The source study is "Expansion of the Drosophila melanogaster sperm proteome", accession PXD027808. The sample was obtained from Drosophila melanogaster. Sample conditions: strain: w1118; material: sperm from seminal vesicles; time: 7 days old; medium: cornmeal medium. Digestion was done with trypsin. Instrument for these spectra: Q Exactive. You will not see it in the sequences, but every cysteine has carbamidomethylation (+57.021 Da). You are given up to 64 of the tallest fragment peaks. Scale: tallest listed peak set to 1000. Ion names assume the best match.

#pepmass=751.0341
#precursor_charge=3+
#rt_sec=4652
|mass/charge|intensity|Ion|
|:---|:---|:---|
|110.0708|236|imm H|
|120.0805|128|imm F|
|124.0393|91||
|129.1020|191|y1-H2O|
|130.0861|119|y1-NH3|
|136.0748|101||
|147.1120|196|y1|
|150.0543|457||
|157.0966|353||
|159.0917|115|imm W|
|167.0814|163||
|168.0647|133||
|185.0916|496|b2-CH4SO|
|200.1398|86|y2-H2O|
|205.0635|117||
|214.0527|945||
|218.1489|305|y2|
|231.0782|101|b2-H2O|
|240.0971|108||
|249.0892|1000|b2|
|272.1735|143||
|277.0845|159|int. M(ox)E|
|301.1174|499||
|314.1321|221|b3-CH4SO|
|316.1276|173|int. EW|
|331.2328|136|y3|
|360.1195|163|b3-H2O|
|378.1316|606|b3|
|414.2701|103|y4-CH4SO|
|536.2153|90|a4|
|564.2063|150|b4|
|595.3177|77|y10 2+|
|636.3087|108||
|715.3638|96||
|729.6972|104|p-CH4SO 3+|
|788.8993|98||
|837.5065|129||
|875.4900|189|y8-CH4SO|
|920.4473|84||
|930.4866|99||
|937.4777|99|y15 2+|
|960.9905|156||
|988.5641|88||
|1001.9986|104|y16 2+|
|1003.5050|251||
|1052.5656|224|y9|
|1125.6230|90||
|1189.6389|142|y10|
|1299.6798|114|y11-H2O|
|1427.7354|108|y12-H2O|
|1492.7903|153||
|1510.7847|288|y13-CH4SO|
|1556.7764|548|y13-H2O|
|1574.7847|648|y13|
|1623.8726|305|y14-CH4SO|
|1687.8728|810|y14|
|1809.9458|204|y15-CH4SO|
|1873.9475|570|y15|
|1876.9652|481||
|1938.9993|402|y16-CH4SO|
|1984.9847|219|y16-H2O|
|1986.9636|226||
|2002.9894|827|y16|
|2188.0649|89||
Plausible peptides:
- TM(ox)EWIEQQHLNSFLM(ox)IAK - high, 99%
PTMs: oxidation on M2 and oxidation on M15; Calculated mass: 2250.0813 Da; Matched intensity: 67%; Cleavages seen: 9 of 17; Protein: Cytosol aminopeptidase (S-Lap3, Q961W5); Species: Drosophila melanogaster; Neutral mass: 2250.080 Da; Residues whose order the peaks leave open: T1-M2, E6-Q8, L10-M15